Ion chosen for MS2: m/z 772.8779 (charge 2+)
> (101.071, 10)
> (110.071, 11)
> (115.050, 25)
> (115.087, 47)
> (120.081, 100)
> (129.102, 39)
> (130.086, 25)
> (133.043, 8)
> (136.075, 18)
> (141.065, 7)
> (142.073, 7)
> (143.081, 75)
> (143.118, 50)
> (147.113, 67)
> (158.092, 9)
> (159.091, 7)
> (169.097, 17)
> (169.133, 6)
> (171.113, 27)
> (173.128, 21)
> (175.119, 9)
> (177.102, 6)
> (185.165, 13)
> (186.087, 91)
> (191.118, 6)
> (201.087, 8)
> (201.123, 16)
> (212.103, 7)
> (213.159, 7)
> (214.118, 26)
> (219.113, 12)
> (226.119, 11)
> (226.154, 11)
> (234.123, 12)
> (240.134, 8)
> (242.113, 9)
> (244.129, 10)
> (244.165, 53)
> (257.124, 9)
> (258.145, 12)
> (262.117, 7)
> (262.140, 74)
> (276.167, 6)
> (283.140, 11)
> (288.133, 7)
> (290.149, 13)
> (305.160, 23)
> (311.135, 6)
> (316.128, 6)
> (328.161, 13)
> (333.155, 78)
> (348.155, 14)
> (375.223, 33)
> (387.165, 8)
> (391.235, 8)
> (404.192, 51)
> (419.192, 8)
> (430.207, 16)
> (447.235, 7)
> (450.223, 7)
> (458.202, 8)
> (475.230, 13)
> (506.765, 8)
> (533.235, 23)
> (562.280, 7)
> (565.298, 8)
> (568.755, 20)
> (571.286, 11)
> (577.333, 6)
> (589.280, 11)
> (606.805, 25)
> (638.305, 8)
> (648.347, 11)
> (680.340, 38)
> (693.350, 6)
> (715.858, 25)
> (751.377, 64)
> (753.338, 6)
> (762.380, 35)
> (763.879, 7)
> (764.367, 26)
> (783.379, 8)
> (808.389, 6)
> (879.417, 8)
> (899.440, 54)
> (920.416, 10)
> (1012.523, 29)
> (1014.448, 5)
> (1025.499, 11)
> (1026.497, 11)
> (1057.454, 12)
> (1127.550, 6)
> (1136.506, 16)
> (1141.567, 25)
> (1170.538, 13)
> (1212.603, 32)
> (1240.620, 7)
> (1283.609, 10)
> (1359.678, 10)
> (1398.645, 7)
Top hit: [+43.0058]-AAFAELHNC[+57.0215]IIDK
Match confidence: confident, 99%
Modified residues: carbamylation on the N-terminus and carbamidomethylation on C9 | Molecular formula: C67H105N19O21S | Theoretical neutral mass: 1543.7453 Da | Mass error: -2.6 ppm | Matched intensity: 58% | Bond coverage: 11 of 12 | Protein: SPATS2-like protein (SPATS2L, Q9NUQ6) | Residues: 255-267 | Taxon: Homo sapiens | Stretches of unproven order: N8-C9
Marked peaks: {"110.071": "immonium H", "115.050": "b1", "120.081": "immonium F", "129.102": "y1-H2O", "130.086": "y1-NH3", "133.043": "immonium C(cam)", "147.113": "y1", "158.092": "a2", "186.087": "b2", "191.118": "internal AF-CO", "201.087": "internal AE", "219.113": "internal AF", "244.129": "y2-H2O", "262.140": "y2", "290.149": "internal AFA", "305.160": "a3", "333.155": "b3", "348.155": "internal FAE", "375.223": "y3", "404.192": "b4", "419.192": "internal AFAE", "450.223": "y7++", "506.765": "y8++", "533.235": "b5", "562.280": "y9-H2O++", "571.286": "y9++", "606.805": "y10++", "680.340": "y11++", "715.858": "y12++", "762.380": "y6", "763.879": "prec-H2O++", "764.367": "prec-NH3++", "783.379": "b7", "879.417": "b8-H2O", "899.440": "y7", "1012.523": "y8", "1057.454": "b9", "1141.567": "y9", "1170.538": "b10", "1212.603": "y10", "1283.609": "b11", "1359.678": "y11", "1398.645": "b12"}

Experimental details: Organism of origin: Homo sapiens. The sample: material: cell line; strain: 59M. Enzyme used for proteolysis: trypsin. The technique used to fragment the peptides was HCD.